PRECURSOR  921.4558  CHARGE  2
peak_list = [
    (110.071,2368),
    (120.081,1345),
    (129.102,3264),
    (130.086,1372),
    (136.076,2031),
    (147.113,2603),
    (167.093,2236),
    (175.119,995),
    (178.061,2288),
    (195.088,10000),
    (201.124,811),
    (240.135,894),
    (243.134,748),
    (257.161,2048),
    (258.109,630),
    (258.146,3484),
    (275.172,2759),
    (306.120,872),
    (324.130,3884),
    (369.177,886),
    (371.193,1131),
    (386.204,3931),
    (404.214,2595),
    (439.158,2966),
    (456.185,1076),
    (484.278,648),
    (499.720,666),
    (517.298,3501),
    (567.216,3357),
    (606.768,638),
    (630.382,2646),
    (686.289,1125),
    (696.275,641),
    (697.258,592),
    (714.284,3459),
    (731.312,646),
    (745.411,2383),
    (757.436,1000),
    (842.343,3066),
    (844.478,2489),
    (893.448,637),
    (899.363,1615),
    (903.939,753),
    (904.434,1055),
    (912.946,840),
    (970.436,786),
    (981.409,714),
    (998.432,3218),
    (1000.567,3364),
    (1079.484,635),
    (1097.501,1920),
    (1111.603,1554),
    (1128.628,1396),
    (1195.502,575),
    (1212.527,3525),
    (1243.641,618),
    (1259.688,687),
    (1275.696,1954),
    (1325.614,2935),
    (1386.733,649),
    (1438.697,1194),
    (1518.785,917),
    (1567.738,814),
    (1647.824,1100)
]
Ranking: {"GHEDQFQGVVDIIEQK": "firm"}
PTMs: none; Chemical formula: C80H124N22O28; Theoretical neutral mass: 1840.8955 Da; Precursor mass error: +0.8 ppm; Bond coverage: 14 of 15; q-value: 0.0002; Neutral mass: 1840.897 Da; Cleavage: one end was not made by the enzyme
Peak labels:
- immonium H, 110.071
- immonium F, 120.081
- y1-H2O+, 129.102
- y1-NH3+, 130.086
- y1+, 147.113
- a2+, 167.093
- b2+, 195.088
- internal-IE, 243.134
- y2-H2O+, 257.161
- internal-EQ, 258.109
- y2-NH3+, 258.146
- y2+, 275.172
- b3-H2O+, 306.120
- b3+, 324.130
- internal-IEQ, 371.193
- y3-H2O+, 386.204
- y3+, 404.214
- b4+, 439.158
- internal-IIEQ, 484.278
- b9++, 499.720
- y4+, 517.298
- b5+, 567.216
- b11++, 606.768
- y5+, 630.382
- a6+, 686.289
- b6-H2O+, 696.275
- b6-NH3+, 697.258
- b6+, 714.284
- y6+, 745.411
- b7+, 842.343
- y7+, 844.478
- b8+, 899.363
- prec-NH3++, 912.946
- a9+, 970.436
- b9-NH3+, 981.409
- b9+, 998.432
- y9+, 1000.567
- b10-H2O+, 1079.484
- b10+, 1097.501
- y10-NH3+, 1111.603
- y10+, 1128.628
- b11-NH3+, 1195.502
- b11+, 1212.527
- y11+, 1275.696
- b12+, 1325.614
- y12-NH3+, 1386.733
- b13+, 1438.697
- y13+, 1518.785
- b14+, 1567.738
- y14+, 1647.824

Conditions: Digestion of the proteins employed trypsin. Tandem mass spectra were obtained on Orbitrap Exploris 480 by means of HCD fragmentation.